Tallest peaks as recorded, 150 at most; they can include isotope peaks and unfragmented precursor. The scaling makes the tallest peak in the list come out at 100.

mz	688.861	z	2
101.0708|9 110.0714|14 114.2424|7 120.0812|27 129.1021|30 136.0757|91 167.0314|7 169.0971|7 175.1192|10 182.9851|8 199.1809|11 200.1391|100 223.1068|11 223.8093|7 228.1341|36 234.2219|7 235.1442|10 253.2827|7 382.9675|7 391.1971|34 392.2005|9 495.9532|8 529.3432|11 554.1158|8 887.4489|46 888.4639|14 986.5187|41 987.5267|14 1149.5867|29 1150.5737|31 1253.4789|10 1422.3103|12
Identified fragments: 175.1192 [y1 +R]; 529.3432 [y4 +IQI]; 887.4489 [y7 +NDE]; 986.5187 [y8 +V]; 1149.5867 [y9 +Y]; 228.1341 [b2 +NL]; 391.1971 [b3 +Y]; 200.1391 [a2]; 101.0708 [Imm-Q]; 136.0757 [Imm-Y]; 392.2005 [b3 isotope]; 987.5267 [y8 isotope]
Likeliest peptide: NLYVNDEIQIR
Confidence in the match: 99%
Chemical formula: C60H97N17O20
Intensity explained: 64%
Cleavages seen: 5 of 10
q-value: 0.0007
Precursor neutral mass: 1375.707 Da
Stretches of unproven order: N1-L2, N5-E7, I8-I10

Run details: Sample conditions: organism: Helicobacter pylori. Protease: trypsin.